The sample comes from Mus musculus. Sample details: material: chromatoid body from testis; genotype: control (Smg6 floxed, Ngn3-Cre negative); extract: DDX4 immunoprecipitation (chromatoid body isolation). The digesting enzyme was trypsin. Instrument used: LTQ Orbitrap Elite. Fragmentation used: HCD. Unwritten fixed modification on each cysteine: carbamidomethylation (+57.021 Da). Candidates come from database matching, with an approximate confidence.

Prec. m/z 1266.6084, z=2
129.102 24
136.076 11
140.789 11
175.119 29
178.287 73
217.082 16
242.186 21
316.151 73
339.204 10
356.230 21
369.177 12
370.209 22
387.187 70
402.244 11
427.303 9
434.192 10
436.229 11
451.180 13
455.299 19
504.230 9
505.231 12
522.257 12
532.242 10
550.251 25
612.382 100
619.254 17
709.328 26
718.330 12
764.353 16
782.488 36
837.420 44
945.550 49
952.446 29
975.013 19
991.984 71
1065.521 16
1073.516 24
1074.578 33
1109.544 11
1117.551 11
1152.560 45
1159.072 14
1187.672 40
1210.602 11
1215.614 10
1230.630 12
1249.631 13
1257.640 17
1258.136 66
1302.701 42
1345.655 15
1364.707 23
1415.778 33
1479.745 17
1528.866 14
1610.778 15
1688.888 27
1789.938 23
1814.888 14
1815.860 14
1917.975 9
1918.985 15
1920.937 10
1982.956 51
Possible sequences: {"TDVAYPAGFMDVISIDKSGENFR": "confident, 99%"}
Mods: none | Monoisotopic mass: 2531.2002 Da | Explained intensity: 43% | Bonds covered: 15 of 22 | From protein: 40S ribosomal protein S4 (Rps4l, Q3V1Z5) | Residues: 78-100 | Taxon: Mus musculus | Observed mass: 2531.202 Da | Residues whose order the peaks leave open: T1-D2, P6-A7, G8-F9, V12-I13, S18-E20, N21-F22
Annotated peaks: 175.119: y1, 436.229: y3, 709.328: y6, 837.420: y7, 952.446: y8, 1065.521: y9, 1152.560: y10, 1364.707: y12, 1479.745: y13, 1610.778: y14, 1814.888: y16, 1982.956: y18, 991.984: y18++, 1073.516: y19++, 217.082: b2, 316.151: b3, 387.187: b4, 550.251: b5, 718.330: b7, 369.177: b4-H2O, 532.242: b5-H2O, 522.257: a5, 504.230: internal PAGFM, 619.254: internal PAGFMD, 136.076: immonium Y